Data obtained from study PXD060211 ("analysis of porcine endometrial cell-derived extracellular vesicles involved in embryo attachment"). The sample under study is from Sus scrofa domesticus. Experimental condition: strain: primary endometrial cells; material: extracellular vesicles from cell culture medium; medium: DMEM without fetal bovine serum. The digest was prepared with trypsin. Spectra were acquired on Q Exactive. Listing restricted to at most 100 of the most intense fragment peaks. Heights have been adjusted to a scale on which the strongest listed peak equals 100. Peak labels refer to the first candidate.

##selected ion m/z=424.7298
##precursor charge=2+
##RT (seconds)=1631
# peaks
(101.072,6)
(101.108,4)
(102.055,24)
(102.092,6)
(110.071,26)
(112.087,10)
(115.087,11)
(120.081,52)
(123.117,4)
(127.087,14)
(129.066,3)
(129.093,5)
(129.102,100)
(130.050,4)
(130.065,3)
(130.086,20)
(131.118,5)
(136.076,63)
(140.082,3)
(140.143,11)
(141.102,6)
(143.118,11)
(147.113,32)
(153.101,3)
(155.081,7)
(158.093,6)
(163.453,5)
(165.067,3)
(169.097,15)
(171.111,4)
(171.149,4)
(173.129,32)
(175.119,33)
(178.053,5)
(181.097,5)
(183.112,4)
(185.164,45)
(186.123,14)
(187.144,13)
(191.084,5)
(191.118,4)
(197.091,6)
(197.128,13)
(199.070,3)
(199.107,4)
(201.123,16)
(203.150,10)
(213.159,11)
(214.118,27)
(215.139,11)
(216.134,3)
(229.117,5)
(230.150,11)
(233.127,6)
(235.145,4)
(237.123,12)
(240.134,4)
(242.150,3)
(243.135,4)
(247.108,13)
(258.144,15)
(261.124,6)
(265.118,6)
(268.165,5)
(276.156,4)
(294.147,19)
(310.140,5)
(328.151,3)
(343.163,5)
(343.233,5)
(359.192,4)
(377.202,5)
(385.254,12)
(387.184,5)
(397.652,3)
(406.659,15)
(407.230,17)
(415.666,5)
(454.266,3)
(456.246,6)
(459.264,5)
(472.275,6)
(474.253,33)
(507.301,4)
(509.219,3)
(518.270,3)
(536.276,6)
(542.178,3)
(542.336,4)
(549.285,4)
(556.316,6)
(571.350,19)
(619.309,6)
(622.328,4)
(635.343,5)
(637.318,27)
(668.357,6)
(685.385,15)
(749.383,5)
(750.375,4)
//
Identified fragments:
101.108  imm(K)
102.055  imm(E)
129.102  y1-H2O
130.086  y1-NH3
147.113  y1
186.123  a2
197.091  b2-NH3
214.118  b2
230.150  y2-CH4SO
294.147  y2
343.233  y3-CH4SO
407.230  y3
472.275  y4-CH4SO
536.276  y4
635.343  y5
685.385  y6-CH4SO
749.383  y6
Matches:
1. VNVELM(ox)K - strong
Modified residues: oxidation on M6 | Formula: C36H65N9O12S | Precursor error: -2.7 ppm | Explained intensity: 28% | Residues whose order the peaks leave open: none